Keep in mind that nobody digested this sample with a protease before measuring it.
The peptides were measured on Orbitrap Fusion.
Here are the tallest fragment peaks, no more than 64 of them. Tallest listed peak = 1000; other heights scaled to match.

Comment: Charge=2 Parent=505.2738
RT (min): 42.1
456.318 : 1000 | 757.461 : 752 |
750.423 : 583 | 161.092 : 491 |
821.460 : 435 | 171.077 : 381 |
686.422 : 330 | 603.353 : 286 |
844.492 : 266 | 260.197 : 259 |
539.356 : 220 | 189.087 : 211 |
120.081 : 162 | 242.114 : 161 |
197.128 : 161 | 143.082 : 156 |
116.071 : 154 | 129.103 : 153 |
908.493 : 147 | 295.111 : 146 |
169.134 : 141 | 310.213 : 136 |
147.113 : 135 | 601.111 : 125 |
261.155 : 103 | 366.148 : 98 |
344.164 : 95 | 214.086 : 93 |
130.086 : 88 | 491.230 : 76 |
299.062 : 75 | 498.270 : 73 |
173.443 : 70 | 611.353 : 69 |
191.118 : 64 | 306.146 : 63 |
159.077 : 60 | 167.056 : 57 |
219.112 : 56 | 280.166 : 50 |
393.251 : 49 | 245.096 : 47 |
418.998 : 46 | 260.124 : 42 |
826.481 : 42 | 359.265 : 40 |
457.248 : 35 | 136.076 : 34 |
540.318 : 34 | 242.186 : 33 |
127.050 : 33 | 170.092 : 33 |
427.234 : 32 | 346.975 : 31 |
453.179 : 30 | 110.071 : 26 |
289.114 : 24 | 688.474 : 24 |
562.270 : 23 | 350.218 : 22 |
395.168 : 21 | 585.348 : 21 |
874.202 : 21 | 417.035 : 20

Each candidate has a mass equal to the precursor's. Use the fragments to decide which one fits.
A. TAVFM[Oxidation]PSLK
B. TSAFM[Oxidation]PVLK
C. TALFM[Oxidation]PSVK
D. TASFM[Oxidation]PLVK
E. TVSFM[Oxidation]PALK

Answer B: TSAFM[Oxidation]PVLK. Number of matched b and y ions: 3 for A, 10 for B, 2 for C, 7 for D and 3 for E.

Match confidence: 99%
Fragment assignments: 456.318 -> y(4), 757.461 -> y(7)-CH4SO, 750.423 -> y(6), 161.092 -> a(2), 821.460 -> y(7), 171.077 -> b(2)-H2O, 686.422 -> y(6)-CH4SO, 603.353 -> y(5), 844.492 -> y(8)-CH4SO, 260.197 -> y(2), 539.356 -> y(5)-CH4SO, 189.087 -> b(2), 120.081 -> imm. F, 242.114 -> b(3)-H2O, 197.128 -> int. PV, 129.103 -> y(1)-H2O, 908.493 -> y(8), 295.111 -> int. FM[Oxidation], 169.134 -> int. PV-CO, 310.213 -> int. PVL, 147.113 -> y(1), 366.148 -> int. AFM[Oxidation], 344.164 -> int. M[Oxidation]PV, 130.086 -> y(1)-NH3, 491.230 -> int. FM[Oxidation]PV, 191.118 -> int. AF-CO, 306.146 -> int. SAF, 159.077 -> int. SA, 219.112 -> int. AF, 245.096 -> int. M[Oxidation]P, 260.124 -> b(3), 359.265 -> y(3), 457.248 -> int. M[Oxidation]PVL, 242.186 -> y(2)-H2O, 453.179 -> int. SAFM[Oxidation]